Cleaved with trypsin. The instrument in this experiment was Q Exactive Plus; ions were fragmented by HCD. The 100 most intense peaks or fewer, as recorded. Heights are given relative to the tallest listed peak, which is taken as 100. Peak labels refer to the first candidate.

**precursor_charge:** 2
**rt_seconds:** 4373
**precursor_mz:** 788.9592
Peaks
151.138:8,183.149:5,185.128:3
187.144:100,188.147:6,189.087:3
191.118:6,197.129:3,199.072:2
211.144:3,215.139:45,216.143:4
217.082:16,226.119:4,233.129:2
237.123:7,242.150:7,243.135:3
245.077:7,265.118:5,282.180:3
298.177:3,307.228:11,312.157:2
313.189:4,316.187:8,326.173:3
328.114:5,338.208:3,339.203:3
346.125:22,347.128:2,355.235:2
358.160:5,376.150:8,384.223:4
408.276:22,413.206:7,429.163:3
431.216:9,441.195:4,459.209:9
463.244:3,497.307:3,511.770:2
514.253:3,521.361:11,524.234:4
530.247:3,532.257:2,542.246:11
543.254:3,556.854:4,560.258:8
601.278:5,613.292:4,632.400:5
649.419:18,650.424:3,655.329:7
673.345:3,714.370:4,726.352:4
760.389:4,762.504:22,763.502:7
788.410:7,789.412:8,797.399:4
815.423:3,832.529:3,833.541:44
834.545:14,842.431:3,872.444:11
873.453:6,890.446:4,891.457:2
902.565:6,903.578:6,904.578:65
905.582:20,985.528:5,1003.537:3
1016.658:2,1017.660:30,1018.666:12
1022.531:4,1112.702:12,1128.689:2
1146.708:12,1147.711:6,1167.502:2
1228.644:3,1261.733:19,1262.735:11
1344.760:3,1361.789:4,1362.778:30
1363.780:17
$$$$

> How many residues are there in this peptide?
It contains 15 residues.

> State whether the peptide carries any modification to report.
Yes, a SILAC label on K15.

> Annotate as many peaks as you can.
151.138 → y1
307.228 → y3
408.276 → y4
521.361 → y5
649.419 → y6
762.504 → y7
833.541 → y8
904.578 → y9
1017.660 → y10
1146.708 → y11
1261.733 → y12
1362.778 → y13
215.139 → b2
316.187 → b3
431.216 → b4
560.258 → b5
673.345 → b6
815.423 → b8
632.400 → y6-NH3
1128.689 → y11-H2O
1344.760 → y13-H2O
197.129 → b2-H2O
298.177 → b3-H2O
413.206 → b4-H2O
542.246 → b5-H2O
655.329 → b6-H2O
797.399 → b8-H2O
187.144 → a2
185.128 → int. LA
189.087 → int. TD-CO
199.072 → int. TD-H2O
217.082 → int. TD
242.150 → int. LQ
243.135 → int. EL
245.077 → int. DE
313.189 → int. ALQ
328.114 → int. TDE-H2O
346.125 → int. TDE
355.235 → int. LQI
358.160 → int. DEL
384.223 → int. AALQ
459.209 → int. LTDE
188.147 → a2 13C
216.143 → b2 13C
347.128 → int. TDE 13C
543.254 → b5-H2O 13C
650.424 → y6 13C
763.502 → y7 13C
834.545 → y8 13C
905.582 → y9 13C
1018.666 → y10 13C
1147.711 → y11 13C
1262.735 → y12 13C
1363.780 → y13 13C

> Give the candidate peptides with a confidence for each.
TLTDELAALQITGVK[Label:2H(4)]
Est. probability: 0.99